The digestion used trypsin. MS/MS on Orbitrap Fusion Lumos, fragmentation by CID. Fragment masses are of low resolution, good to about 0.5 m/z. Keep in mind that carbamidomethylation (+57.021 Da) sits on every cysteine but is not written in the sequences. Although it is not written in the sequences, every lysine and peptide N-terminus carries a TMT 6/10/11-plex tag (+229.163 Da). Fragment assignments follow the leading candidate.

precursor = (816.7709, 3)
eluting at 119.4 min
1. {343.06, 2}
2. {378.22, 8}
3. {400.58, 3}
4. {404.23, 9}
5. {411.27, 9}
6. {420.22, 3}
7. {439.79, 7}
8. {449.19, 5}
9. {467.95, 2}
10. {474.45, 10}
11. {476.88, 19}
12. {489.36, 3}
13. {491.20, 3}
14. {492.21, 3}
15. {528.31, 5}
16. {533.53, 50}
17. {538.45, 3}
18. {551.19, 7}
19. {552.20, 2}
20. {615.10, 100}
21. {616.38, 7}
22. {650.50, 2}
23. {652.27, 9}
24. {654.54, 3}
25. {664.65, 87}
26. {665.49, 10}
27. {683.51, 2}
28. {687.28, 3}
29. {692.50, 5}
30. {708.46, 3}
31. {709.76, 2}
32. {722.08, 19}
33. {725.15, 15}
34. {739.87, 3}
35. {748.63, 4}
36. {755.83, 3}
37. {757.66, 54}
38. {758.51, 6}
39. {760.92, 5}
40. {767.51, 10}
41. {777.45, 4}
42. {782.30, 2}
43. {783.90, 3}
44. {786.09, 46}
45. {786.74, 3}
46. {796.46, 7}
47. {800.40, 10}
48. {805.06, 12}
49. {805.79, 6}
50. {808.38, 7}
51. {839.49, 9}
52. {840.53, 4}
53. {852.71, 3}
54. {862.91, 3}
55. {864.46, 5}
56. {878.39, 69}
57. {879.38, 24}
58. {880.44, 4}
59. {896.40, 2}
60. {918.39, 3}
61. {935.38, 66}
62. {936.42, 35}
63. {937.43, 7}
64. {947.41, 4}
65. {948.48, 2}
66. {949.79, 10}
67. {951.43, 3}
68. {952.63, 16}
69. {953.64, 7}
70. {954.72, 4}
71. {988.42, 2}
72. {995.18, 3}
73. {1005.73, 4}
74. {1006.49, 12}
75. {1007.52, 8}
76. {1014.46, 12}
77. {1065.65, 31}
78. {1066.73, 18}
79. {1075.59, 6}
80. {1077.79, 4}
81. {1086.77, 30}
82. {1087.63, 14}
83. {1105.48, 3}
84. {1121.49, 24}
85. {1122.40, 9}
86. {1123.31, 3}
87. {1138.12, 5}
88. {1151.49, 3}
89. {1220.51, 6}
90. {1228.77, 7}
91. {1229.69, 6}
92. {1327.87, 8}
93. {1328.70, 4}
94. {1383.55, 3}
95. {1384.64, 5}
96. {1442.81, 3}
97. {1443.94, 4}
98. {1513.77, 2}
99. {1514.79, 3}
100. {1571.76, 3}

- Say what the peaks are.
  404.23 is y3 +TQR, 551.19 is y4 +M(+15.99), 652.27 is y5 +T, 878.39 is y7 +PE, 935.38 is y8 +G, 1006.49 is y9 +A, 1121.49 is y10 +D, 1220.51 is y11 +V, 1383.55 is y12 +Y, 692.50 is y12^2, 528.31 is b3 +IGQ, 839.49 is b6 +PTL, 952.63 is b7 +L, 476.88 is b7^2, 1065.65 is b8 +L, 533.53 is b8^2, 1228.77 is b9 +Y, 615.10 is b9^2, 1327.87 is b10 +V, 664.65 is b10^2, 1442.81 is b11 +D, 722.08 is b11^2, 757.66 is b12^2 +A, 786.09 is b13^2 +G, 949.79 is b16^2 +PET, 918.39 is y8-NH3, 988.42 is y9-H2O, 708.46 is b5-H2O, 840.53 is b6 isotope, 879.38 is y7 isotope, 936.42 is y8 isotope, 953.64 is b7 isotope, 1007.52 is y9 isotope, 1066.73 is b8 isotope, 1122.40 is y10 isotope, 1229.69 is b9 isotope, 1328.70 is b10 isotope, 1443.94 is b11 isotope

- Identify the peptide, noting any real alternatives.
  IGQPTLLLYVDAGPETM(+15.99)TQR
Estimated confidence: almost certain
Could also be: -